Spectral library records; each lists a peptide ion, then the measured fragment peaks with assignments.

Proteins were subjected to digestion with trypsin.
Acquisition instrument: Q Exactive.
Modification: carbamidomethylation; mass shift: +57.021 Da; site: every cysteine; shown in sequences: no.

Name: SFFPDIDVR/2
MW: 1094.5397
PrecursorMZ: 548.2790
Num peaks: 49
101.0714 14
103.0547 42
110.0719 19
111.9683 11
111.9761 14
114.8849 10
119.9440 10
120.0813 978 imm F
129.1026 55
134.7420 11
136.0758 73
142.0977 19
143.1163 12
144.0817 18
147.1134 40
158.0925 30 y1-NH3
160.0792 69
162.0914 36
173.0213 13
175.1192 168 y1
182.0802 14
185.0922 31 internal-PD-CO
187.1079 13
187.1443 29
197.1294 21
199.1798 14
201.1238 31
205.1008 25
207.1131 999 a2
213.0875 118 internal-PD
215.1394 73
217.1346 19
227.1030 14
227.1767 13
235.1078 264 b2
274.1875 864 y2
276.1547 23
326.1717 23 internal-PDI
346.1754 21
357.6910 120 y6++
364.1837 15
441.1988 117 internal-PDID
492.5544 16
502.2986 209 y4
588.2750 17
617.3285 162 y5
714.3767 514 y6
752.4155 26
861.4491 158 y7
Reliability: near certain, 99%

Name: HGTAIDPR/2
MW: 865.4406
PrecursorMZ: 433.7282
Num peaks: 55
70.0659 71 imm P
84.0452 12
84.0813 133
86.0972 42 imm L/I
98.9845 11
110.0719 291 imm H
112.0874 30 imm R-NH3
115.0869 19
116.0713 11
120.0814 13
129.1024 78
130.0864 44
136.0758 30
140.0817 12
143.1553 44
147.1130 40
151.2945 10
158.0928 42 y1-NH3
159.0768 11 internal-GT
167.0931 32 a2
175.1193 333 y1
185.1040 32
195.0882 256 b2
200.0345 55
209.1287 11
212.1033 30
234.0984 20
254.1613 39 y2-H2O
255.1456 70 y2-NH3
268.1769 40
268.9690 17
269.1249 15
272.1719 999 y2
285.2033 17
296.1362 69 b3
304.1616 48
349.1616 11 b4-H2O
356.1139 12
367.1727 41 b4
369.7066 28
398.1688 10
415.1936 27
425.7423 13
452.2629 11 a5
480.2563 26 b5
520.2490 19
529.3246 12
577.2723 41 b6-H2O
582.3045 150
590.3058 12
591.2871 24
595.2836 123 b6
729.3929 13 y7
849.4775 61
866.5004 569
Reliability: near certain, 99%

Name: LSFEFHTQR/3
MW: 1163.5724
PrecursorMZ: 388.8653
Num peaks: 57
102.0551 103 imm E
103.0547 14
110.0718 971 imm H
112.0867 22 imm R-NH3
116.0708 30
119.0499 36
120.0813 999 imm F
129.1024 250
130.0861 135
136.0757 395
147.1131 143
157.1341 30
162.0914 99
166.0621 73
173.1282 116 a2
174.9918 39
175.1193 207 y1
199.1801 27
201.1232 76 b2
207.1127 896 internal-SF-CO
215.1387 49
218.4729 25
223.0629 187
225.0431 81
230.1146 23 internal-TQ
235.1102 221 internal-SF
239.1147 30 internal-HT
248.1586 27
249.1238 124 internal-FE-CO
253.0930 35
258.1427 31
262.1402 125 y4-H2O++
268.1411 26
275.1252 26
277.1183 97 internal-FE
285.0102 27
285.1343 121 internal-FH
294.1824 38
299.0616 52
301.1293 56
303.1781 35 y2
344.6810 28 y5++
355.0718 37
362.5930 29
364.1478 31 internal-SFE
366.1766 41
385.2126 39
400.6957 26
404.2244 325 y3
422.2264 61
486.6044 31
503.2393 30
541.2866 563 y4
665.3485 46
688.3532 506 y5
799.3810 37 y6-H2O
817.3926 302 y6
Reliability: near certain, 99%

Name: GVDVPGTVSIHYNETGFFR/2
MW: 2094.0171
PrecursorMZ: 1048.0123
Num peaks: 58
110.0708 87 imm H
120.0804 19 imm F
129.1021 363 a2
136.0752 29 imm Y
137.3408 14
152.0695 18
155.0807 85 internal-PG
157.0968 377 b2
167.0191 21
169.0960 15 internal-VS-H2O
169.1329 18
173.1276 18 internal-TV-CO
175.1183 77 y1
187.1074 251 internal-VS
201.1211 16 internal-TV
215.1019 34 internal-VD
238.1173 107 internal-PGT-H2O
256.1288 161 internal-PGT
272.1236 999 b3
283.1762 22
284.3721 19
284.7199 18
309.1906 42
337.1864 83
338.1817 21 internal-SIH
343.1963 100
355.1966 82 internal-VPGT
369.1766 32 internal-DVPG
420.2236 24
424.2170 71
442.2301 28 internal-PGTVS
442.3314 42
586.2653 22
627.3197 76 y5
646.3685 21
666.1224 20
692.3751 38
845.4050 25
854.4103 24 y15-NH3++
855.4399 27
863.4197 26
870.4036 148 y7
1015.4325 27
1033.4827 210 y8
1034.4733 124
1153.5100 27 y9-NH3
1154.4834 28
1170.5388 280 y9
1283.6028 141 y10
1337.0344 26
1370.6577 194 y11
1469.7131 82 y12
1497.0386 25
1627.7733 72 y14
1628.7592 81
1707.7839 42 y15-NH3
1724.8438 771 y15
1725.8188 418
Reliability: near certain, 99%

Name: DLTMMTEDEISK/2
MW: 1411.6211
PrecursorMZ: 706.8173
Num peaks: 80
101.0711 21
102.0551 38 imm E
104.0529 106 imm M
110.0715 73
113.0704 23
115.5509 11
120.0807 75
129.1019 123 y1-H2O
130.0855 25 y1-NH3
136.0750 81
141.1016 47
147.1122 94 y1
156.1015 38
167.0803 11
169.1325 13
175.1187 22
183.1120 41
185.0915 12
185.1644 12
187.0890 45
197.1288 12 internal-LT-H2O
199.1804 17
201.1229 999 a2
205.1003 217 internal-TM-CO
215.0842 14 internal-TM-H2O
215.1384 20 internal-LT
217.1165 15 y2-NH3
229.1175 392 b2
231.0964 16 internal-TE
233.0944 157 internal-TM
234.1440 196 y2
235.0926 20 internal-MM-CO
243.1322 12 internal-EI
245.0764 90 internal-ED
249.1601 11
263.0854 18 internal-MM
277.1179 12
284.1590 55
294.1415 23
302.1693 13 a3
312.1545 338 b3-H2O
313.1863 168
328.1093 14
330.1649 236 b3
344.1246 11
346.1249 93 internal-TED
347.2270 94 y3
350.1721 13
358.1598 15 internal-DEI
362.1422 10
364.1312 12 internal-TMM
367.1966 46
374.1184 17 internal-EDE
376.1161 10
423.1851 12
431.2603 56
442.2952 33
442.3490 15
443.1949 23 b4-H2O
447.1719 21
457.1492 14
458.2603 24 y4-H2O
475.1663 119 internal-TEDE
476.2704 76 y4
477.1638 58 internal-MTED
533.7323 17
591.2950 69 y5
606.2032 54
608.2018 14
720.3369 70 y6
742.4183 13
807.4299 15
821.3883 281 y7
952.4252 285 y8
993.7446 18
1025.3381 18
1083.4606 82 y9
1084.4453 21
1184.5111 62 y10
1359.0254 17
Reliability: near certain, 99%

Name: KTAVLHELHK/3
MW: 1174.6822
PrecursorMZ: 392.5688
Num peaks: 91
84.0452 19 imm E-H2O
84.0816 999 imm K-NH3
85.0657 37
86.0971 204 imm L/I
95.0609 22
101.1079 34 a1
102.0558 34 imm E
104.0535 118
110.0718 460 imm H
129.0194 15
129.1028 797 y1-H2O
130.0868 134 y1-NH3
136.0757 66
138.0666 13
138.3633 12
143.1183 17
145.0976 49
147.1134 110 y1
150.0270 124
155.0818 17
157.0974 67
157.1341 22
167.0343 25
167.0818 28
172.1155 12
173.0926 108
175.1192 42
183.1497 13
185.1290 18
187.1442 17
208.5759 10
213.1243 15 b2-NH3
217.1371 34
223.1553 10
234.1244 15
239.1141 72
249.1360 10
251.1509 63
258.1453 15
266.1617 116 y2-H2O
267.1098 17
272.1610 51 internal-TAV
284.1724 120 y2
297.0396 272
302.1620 11
309.0992 11
311.1465 38
315.1759 39
323.1771 18 y5-H2O++
329.1941 59
332.1826 19 y5++
334.1898 11
341.2186 20
362.1827 40 internal-LHE-H2O
380.1933 94 internal-LHE
383.2305 18 b4-NH3
384.7300 12
385.2206 96
388.9086 11
397.2563 17 y3
408.1867 18
434.6596 11
437.2367 11
437.5549 11
438.2587 15 y7++
453.2161 12
455.2431 29
473.7773 15 y8++
480.2940 19
483.2704 14
498.3032 141
501.2490 17
508.2883 47 y4-H2O
517.2528 20 internal-HELH
520.2919 17
526.3002 17 y4
611.3361 30
620.3359 25
629.3444 336
645.3496 26 y5-H2O
651.3438 25
663.3562 95 y5
709.9426 34
718.5347 14
736.4377 16
764.4323 22
769.2952 16
776.4418 27 y6
785.3798 43
800.4423 18
919.5073 16
Reliability: near certain, 99%